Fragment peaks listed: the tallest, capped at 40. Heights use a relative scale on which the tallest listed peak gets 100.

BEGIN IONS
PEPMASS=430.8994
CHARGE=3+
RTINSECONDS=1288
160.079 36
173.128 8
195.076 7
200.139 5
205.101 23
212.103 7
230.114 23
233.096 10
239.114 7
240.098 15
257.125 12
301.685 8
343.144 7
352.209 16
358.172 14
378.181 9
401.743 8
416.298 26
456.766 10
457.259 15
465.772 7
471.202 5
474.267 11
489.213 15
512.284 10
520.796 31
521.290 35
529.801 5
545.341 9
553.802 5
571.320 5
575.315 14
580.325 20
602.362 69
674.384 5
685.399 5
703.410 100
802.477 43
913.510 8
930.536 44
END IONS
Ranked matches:
* MTQQVTGELRK (almost certain, 99%)
Formula: C53H95N17O18S
Calculated mass: 1289.6762 Da
Error: +0.2 ppm
Matched intensity: 82%
Bonds covered: 8 of 10
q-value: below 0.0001
Organism: Homo sapiens
Peaks accounted for:
y3-NH3^2+ 200.139
a2 205.101
int. TQ-H2O 212.103
int. TQ 230.114
b2 233.096
int. QQ 257.125
y5^2+ 301.685
b3-H2O 343.144
y6^2+ 352.209
int. TQQ 358.172
y7^2+ 401.743
y3 416.298
y8-H2O^2+ 456.766
y8-NH3^2+ 457.259
y8^2+ 465.772
b4-H2O 471.202
b4 489.213
y9-H2O^2+ 520.796
y9-NH3^2+ 521.290
y9^2+ 529.801
y4 545.341
y10-H2O^2+ 571.320
y10^2+ 580.325
y5 602.362
y6-H2O 685.399
y6 703.410
y7 802.477
y8-NH3 913.510
y8 930.536

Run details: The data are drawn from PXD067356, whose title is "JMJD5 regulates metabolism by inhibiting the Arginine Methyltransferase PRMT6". Species listed for the study: Homo sapiens and Mus musculus. Enzyme used for proteolysis: trypsin. MS2 spectra: HCD, acquired on Orbitrap Fusion Lumos.